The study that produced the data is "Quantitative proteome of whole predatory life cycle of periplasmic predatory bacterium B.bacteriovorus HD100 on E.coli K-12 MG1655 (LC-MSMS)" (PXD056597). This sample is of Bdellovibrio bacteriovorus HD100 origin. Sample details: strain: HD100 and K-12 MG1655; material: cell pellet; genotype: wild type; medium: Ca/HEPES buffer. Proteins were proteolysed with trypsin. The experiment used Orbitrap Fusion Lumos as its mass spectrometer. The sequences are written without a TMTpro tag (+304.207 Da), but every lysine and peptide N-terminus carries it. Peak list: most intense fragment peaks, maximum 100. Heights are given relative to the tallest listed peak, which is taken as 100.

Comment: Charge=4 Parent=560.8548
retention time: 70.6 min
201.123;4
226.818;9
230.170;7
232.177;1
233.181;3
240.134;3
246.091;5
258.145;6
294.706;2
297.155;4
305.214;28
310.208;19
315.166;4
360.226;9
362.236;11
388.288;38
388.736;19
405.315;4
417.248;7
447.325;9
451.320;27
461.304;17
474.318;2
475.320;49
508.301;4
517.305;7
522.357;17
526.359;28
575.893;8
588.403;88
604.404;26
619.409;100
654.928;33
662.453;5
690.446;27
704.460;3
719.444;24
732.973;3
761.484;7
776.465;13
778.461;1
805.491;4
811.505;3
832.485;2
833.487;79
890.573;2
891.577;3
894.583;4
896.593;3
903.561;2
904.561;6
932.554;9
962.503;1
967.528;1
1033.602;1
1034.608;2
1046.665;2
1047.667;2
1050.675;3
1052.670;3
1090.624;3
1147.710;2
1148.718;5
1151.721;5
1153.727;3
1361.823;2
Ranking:
* GILMGGVTGVKPAK, 0.99
Formula: C83[13C]21H181N19[15N]6O25S
Cleavages seen: 13 of 13
Source protein: Alanine dehydrogenase (alaDH, Q6MKC3)
Protein's organism: Bdellovibrio bacteriovorus
Measured neutral mass: 2239.390 Da
Identified fragments: 201.123 internal-VT, 240.134 internal-GVT-H2O, 246.091 internal-MGG, 258.145 internal-GVT, 305.214 tag ion, 310.208 y3++, 315.166 internal-GGVT, 362.236 b1+, 447.325 a2+, 451.320 y1+, 475.320 b2+, 522.357 y2+, 526.359 y4++, 575.893 y5++, 588.403 b3+, 604.404 y6++, 619.409 y3+, 654.928 y7++, 690.446 internal-TGVK, 704.460 y8++, 719.444 b4+, 732.973 y9++, 761.484 y10++, 776.465 b5+, 805.491 a6+, 811.505 b11++, 833.487 b6+, 904.561 a7+, 932.554 b7+, 1033.602 b8+, 1090.624 b9+